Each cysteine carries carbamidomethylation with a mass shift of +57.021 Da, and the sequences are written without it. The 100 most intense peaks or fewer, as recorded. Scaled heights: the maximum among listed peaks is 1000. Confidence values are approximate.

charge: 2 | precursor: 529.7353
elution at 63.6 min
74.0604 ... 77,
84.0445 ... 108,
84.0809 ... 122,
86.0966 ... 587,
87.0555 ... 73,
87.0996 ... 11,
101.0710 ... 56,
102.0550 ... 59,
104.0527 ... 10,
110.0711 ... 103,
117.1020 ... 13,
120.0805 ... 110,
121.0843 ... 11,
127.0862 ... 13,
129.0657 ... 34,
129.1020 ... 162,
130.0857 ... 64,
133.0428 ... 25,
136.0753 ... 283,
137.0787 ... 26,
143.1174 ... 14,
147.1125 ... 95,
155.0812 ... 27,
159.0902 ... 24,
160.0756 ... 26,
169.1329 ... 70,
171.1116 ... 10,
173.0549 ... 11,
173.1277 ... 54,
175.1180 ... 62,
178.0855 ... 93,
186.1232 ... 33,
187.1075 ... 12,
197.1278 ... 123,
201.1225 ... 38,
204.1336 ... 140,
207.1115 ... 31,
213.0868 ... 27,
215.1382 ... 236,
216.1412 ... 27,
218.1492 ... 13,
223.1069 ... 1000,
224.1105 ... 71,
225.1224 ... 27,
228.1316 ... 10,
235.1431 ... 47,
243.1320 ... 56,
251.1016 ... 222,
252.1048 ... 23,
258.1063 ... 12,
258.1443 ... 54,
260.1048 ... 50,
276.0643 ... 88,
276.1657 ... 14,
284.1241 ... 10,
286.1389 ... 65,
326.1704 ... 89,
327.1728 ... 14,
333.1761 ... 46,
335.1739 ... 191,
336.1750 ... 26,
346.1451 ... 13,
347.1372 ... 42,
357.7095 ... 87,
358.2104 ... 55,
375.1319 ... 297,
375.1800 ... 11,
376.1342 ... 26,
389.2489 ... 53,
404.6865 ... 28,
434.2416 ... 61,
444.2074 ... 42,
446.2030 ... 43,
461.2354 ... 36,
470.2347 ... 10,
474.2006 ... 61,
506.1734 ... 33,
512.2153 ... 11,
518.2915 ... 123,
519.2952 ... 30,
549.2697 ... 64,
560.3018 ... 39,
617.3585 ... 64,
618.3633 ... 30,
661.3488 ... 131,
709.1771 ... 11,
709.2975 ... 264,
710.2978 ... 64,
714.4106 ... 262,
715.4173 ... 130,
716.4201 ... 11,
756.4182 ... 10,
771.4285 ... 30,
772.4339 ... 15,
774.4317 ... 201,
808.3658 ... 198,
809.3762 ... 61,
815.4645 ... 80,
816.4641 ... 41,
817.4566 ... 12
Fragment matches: y1 = 147.1125 | y2 = 204.1336 | y3 = 335.1739 | y4 = 434.2416 | y5 = 549.2697 | y6 = 709.2975 | y7 = 808.3658 | y7(2+) = 404.6865 | b2 = 251.1016 | y1-H2O = 129.1020 | y1-NH3 = 130.0857 | y2-H2O = 186.1232 | y2-NH3 = 187.1075 | y6-H2O(2+) = 346.1451 | a2 = 223.1069 | int. VCD = 375.1319 | int. VCDV = 474.2006 | int. CDVM = 506.1734 | imm(K-NH3) = 84.0809 | imm(M) = 104.0527 | imm(C(cam)) = 133.0428 | imm(Y) = 136.0753 | imm(Y) M+1 = 137.0787 | a2 M+1 = 224.1105 | b2 M+1 = 252.1048 | y3 M+1 = 336.1750 | int. VCD M+1 = 376.1342 | y6 M+1 = 710.2978 | y7 M+1 = 809.3762
ID: SYVCDVMGK
Posterior probability: 0.99
Modified residues: only the fixed ones
Formula: C44H71N11O15S2
Calculated mass: 1057.4573 Da
Explained intensity: 46%
Bonds covered: 7 of 8
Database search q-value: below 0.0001
Observed mass: 1057.456 Da
Residues whose order the peaks leave open: S1-Y2

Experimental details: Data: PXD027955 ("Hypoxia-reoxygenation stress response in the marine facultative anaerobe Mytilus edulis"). Sample species: Mytilus edulis. Sample conditions: material: digestive gland mitochondria; extract: phosphoprotein enrichment; treatment: hypoxia-reoxygenation (10 min anoxia, 15 min reoxygenation). The peptides come from proteins digested with trypsin. Spectra were acquired on Q Exactive.